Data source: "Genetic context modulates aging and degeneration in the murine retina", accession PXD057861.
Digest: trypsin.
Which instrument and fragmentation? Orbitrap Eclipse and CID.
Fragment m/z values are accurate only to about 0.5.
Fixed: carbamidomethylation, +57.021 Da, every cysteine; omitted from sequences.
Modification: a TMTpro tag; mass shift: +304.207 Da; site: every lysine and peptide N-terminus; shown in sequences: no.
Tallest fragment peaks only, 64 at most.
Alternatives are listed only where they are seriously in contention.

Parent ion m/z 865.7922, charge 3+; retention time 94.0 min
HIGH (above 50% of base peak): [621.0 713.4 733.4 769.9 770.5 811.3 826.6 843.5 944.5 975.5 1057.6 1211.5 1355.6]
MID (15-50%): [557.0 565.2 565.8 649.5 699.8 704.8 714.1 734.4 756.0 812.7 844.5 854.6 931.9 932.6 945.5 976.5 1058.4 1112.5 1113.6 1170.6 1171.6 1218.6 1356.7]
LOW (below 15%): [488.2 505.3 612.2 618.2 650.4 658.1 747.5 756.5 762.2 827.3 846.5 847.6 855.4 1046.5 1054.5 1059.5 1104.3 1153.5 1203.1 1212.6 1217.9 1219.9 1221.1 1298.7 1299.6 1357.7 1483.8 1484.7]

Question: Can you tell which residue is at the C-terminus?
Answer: Arginine, i.e. R.

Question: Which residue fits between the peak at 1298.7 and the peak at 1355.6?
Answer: The spacing comes out at 56.9. That corresponds to glycine (G), residue mass 57.0.

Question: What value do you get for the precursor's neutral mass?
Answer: (m/z − 1.00728) × 3 = 2594.355 Da.

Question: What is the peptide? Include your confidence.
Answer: AELDLEHQGQLLTPEEVVDR
Match probability: 99%
Competing matches: nothing close

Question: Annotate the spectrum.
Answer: 488.2 [y4], 843.5 [y7], 944.5 [y8], 1057.6 [y9], 1170.6 [y10], 1298.7 [y11], 1355.6 [y12], 1483.8 [y13], 811.3 [y14++], 931.9 [y16++], 505.3 [b2], 618.2 [b3], 733.4 [b4], 846.5 [b5], 975.5 [b6], 1112.5 [b7], 557.0 [b7++], 621.0 [b8++], 713.4 [b10++], 769.9 [b11++], 826.6 [b12++], 1054.5 [b16++], 1104.3 [b17++], 1211.5 [b19++], 704.8 [b10-NH3++ or b10-H2O++], 1153.5 [b18++ or y10-NH3], 734.4 [b4 iso1], 844.5 [y7 iso1], 945.5 [y8 iso1], 976.5 [b6 iso1], 1058.4 [y9 iso1], 1113.6 [b7 iso1], 1299.6 [y11 iso1], 1356.7 [y12 iso1], 1484.7 [y13 iso1]

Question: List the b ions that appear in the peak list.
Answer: b2, b3, b4, b5, b6, b7, b8, b10, b11, b12, b16, b17 and b19.

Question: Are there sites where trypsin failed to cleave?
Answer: Zero.

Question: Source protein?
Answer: Guanylyl cyclase-activating protein 2 (Guca1b, Q8VBV8), residues 130 to 149.

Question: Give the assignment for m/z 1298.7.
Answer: For m/z 1298.7, the assignment is y11: the last 11 residues (QLLTPEEVVDR), charge 1+.